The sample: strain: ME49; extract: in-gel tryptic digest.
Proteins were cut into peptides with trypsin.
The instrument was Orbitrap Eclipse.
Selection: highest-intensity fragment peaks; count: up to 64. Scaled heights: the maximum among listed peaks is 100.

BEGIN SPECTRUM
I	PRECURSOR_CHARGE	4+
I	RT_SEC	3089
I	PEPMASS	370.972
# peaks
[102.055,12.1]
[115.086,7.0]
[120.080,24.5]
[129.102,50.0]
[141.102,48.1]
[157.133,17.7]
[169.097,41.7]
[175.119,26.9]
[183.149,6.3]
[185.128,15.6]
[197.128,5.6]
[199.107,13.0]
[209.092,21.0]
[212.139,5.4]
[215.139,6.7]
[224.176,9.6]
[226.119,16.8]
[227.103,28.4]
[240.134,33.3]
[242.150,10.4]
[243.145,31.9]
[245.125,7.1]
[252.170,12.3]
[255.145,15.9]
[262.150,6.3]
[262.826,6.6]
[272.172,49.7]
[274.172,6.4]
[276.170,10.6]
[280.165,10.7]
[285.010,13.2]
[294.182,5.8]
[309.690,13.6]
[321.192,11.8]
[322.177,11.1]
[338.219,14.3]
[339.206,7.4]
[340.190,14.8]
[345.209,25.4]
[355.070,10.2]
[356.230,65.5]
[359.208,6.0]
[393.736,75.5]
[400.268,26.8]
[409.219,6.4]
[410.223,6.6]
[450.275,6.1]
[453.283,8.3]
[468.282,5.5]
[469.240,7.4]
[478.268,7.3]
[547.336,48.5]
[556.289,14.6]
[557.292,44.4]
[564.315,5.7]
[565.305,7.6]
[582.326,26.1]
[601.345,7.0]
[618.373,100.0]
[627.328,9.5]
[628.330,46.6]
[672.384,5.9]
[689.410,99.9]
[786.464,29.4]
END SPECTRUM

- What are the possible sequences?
  NKIPELPAAFKPR, probability 0.98

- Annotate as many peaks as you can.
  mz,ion
102.055,immonium E
120.080,immonium F
141.102,internal PA-CO
169.097,internal PA
175.119,y1
199.107,internal PE-CO
209.092,internal PE-H2O
226.119,b2-NH3
227.103,internal PE
240.134,internal PAA
243.145,b2
255.145,y2-NH3
262.826,y7+++
272.172,y2
274.172,y4++
276.170,internal FK
309.690,y5++
322.177,internal IPE-H2O
338.219,b3-H2O
339.206,b3-NH3
340.190,internal IPE
345.209,y6++
356.230,b3
393.736,y7++
400.268,y3
450.275,y8++
453.283,b4
468.282,internal KIPE
547.336,y4
564.315,b5-H2O
565.305,b5-NH3
582.326,b5
601.345,y5-NH3
618.373,y5
672.384,y6-NH3
689.410,y6
786.464,y7

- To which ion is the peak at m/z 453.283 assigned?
  The ion b4 accounts for m/z 453.283: the first 4 residues (NKIP), charge 1+.